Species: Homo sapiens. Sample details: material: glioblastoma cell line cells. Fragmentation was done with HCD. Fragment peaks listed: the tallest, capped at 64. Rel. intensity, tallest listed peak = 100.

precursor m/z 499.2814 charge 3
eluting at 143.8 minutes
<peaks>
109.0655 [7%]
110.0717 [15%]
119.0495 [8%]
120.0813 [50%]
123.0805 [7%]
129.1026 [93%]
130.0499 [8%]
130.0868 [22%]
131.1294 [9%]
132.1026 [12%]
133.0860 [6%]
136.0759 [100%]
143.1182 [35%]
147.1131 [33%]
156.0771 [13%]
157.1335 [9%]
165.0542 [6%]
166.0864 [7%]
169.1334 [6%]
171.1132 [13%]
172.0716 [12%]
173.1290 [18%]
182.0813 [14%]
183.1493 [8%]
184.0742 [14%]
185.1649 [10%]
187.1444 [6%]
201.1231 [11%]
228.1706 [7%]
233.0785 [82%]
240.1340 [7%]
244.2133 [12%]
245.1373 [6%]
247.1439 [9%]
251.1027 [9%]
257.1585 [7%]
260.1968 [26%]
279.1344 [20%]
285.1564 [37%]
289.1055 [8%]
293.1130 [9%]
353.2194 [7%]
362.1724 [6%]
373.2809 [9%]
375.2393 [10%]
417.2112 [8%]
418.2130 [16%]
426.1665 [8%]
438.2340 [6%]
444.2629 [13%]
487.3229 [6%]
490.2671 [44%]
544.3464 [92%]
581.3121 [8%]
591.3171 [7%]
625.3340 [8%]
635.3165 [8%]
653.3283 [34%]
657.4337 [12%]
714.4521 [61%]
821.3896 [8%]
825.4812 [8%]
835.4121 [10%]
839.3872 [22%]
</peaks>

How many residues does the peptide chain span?
The peptide has 13 residues.

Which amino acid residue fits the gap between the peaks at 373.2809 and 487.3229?
The spacing comes out at 114.0420. That corresponds to asparagine (N), residue mass 114.0429.

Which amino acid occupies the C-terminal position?
K, that is, lysine.

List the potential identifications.
KVFDYEGLGNLLK
Confidence: 90%
Next best: n/a

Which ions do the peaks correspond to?
ion	m/z
y1	147.1131
y2	260.1968
y3	373.2809
y3(2+)	187.1444
y4	487.3229
y5	544.3464
y6	657.4337
y7	714.4521
b2	228.1706
b3	375.2393
b4	490.2671
b5	653.3283
b7	839.3872
y1-H2O	129.1026
y1-NH3	130.0868
y8-H2O	825.4812
b5-H2O	635.3165
b7-H2O	821.3896
a5	625.3340
internal GL-CO	143.1182
internal GL	171.1132
internal GN	172.0716
internal VF	247.1439
internal LGN	285.1564
internal YE	293.1130
internal VFD	362.1724
internal FDY	426.1665
imm(F)	120.0813
imm(Y)	136.0759

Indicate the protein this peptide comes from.
Dedicator of cytokinesis protein 5 (DOCK5, Q9H7D0), residues 1331 to 1343.

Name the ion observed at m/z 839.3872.
The peak at m/z 839.3872 is the ion b7, which here means the first 7 residues (KVFDYEG), charge 1+.

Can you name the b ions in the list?
b2, b3, b4, b5 and b7.

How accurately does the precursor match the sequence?
m/z calculated: 499.2767. Resulting error: +9.4 ppm.